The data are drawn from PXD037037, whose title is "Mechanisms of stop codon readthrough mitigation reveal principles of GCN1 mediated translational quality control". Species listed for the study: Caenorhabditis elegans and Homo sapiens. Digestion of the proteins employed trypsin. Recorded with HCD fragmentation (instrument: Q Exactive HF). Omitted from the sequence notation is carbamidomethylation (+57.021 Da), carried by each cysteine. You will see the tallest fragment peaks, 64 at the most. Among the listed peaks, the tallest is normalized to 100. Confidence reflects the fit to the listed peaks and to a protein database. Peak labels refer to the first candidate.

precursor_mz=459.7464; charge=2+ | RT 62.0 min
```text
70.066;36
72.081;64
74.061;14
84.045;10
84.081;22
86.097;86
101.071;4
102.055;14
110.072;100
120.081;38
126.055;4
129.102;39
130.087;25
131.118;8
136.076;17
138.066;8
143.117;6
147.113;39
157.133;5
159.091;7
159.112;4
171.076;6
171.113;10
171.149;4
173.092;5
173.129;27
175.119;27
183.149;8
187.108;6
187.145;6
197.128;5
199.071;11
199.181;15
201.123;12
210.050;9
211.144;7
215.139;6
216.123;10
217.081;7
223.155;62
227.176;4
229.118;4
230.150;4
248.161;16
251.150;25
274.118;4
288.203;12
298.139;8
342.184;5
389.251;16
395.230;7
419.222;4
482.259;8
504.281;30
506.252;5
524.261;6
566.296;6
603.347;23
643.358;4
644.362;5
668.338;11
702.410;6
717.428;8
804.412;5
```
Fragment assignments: 74.061: Imm-T | 84.081: Imm-K-NH3 | 86.097: Imm-L/I | 110.072: Imm-H | 120.081: Imm-F | 129.102: y1-H2O+ | 130.087: y1-NH3+ | 147.113: y1+ | 159.091: Imm-W | 223.155: a2+ | 230.150: y2-H2O+ | 248.161: y2+ | 251.150: b2+ | 274.118: int. WS | 395.230: y3+ | 419.222: b3-H2O+ | 482.259: y4+ | 506.252: b4-H2O+ | 524.261: b4+ | 668.338: y5+
Putative IDs:
#1 HIWSFTK | firm
Monoisotopic mass: 917.4759 Da
Error: +2.5 ppm
Share of listed intensity explained: 51%
Cleavages seen: 5 of 6
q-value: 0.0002
Species: Caenorhabditis elegans
Precursor neutral mass: 917.478 Da
Order not shown by the fragments: H1-I2